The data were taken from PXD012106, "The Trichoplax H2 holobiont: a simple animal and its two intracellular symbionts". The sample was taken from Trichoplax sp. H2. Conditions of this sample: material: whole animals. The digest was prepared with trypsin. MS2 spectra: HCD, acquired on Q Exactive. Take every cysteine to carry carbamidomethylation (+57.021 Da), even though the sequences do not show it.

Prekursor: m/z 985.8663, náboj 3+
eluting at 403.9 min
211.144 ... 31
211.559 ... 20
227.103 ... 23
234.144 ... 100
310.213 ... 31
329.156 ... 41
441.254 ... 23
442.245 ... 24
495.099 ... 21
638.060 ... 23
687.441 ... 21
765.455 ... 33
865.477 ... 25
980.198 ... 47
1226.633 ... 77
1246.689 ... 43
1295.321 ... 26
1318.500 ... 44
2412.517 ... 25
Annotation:
int IP: 211.144
int PE: 227.103
y_2+: 234.144
b_3+: 329.156
b_4+: 442.245
y_6+: 687.441
b_7+: 765.455
y_15++: 865.477
prec-NH3+++: 980.198
b_12+: 1226.633
y_11+: 1246.689
First choice: RGDIPLISTDASPEEKDITMVIQLVSK (strong, 90%)
PTMs: none
Cleavages seen: 7 of 26
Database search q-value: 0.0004
Order not fixed by the main ion series: R1-D3, P5-I7, S8-S12, P13-K16, D17-V21, I22-V25, S26-K27